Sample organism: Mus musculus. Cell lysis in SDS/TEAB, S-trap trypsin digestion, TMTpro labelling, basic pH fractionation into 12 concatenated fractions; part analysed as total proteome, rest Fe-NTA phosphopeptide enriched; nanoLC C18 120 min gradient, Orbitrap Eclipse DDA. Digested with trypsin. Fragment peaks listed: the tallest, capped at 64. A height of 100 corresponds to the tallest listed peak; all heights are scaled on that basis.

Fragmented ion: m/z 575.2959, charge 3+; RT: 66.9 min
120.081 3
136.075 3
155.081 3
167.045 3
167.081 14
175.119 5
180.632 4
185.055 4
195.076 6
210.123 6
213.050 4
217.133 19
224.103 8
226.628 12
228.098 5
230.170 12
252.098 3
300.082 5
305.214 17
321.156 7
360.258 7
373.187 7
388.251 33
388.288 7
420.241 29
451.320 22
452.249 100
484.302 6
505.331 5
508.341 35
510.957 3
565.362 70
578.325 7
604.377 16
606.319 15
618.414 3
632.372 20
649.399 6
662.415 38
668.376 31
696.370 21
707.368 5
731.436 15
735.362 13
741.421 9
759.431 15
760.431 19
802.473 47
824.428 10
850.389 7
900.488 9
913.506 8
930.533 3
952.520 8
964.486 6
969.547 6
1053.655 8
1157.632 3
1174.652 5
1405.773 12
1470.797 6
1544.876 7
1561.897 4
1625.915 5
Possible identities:
- [TMTpro]-M[Oxidation]PFQAS[Phospho]PGGK[TMTpro]	almost certain
Modified residues: a TMTpro tag on the N-terminus, oxidation on M1, phosphorylation on S6 and a TMTpro tag on K10 | Calculated monoisotopic mass: 1722.8661 Da | Precursor mass error: -0.2 ppm | Bonds covered: 7 of 9 | From protein: Methyl-CpG-binding protein 2 (Mecp2, Q9Z2D6) | Stretches of unproven order: P2-F3, A5-S6
Matched peaks: 120.081 [immonium F], 155.081 [internal-PG], 305.214 [whole tag], 373.187 [internal-PFQ], 451.320 [y1], 452.249 [b1], 508.341 [y2], 565.362 [y3], 632.372 [b3-CH4SO], 662.415 [y4], 668.376 [a3], 696.370 [b3], 731.436 [y5-H3PO4], 760.431 [b4-CH4SO], 802.473 [y6-H3PO4], 824.428 [b4], 930.533 [y7-H3PO4], 964.486 [b6-H3PO4], 1174.652 [y9-H3PO4]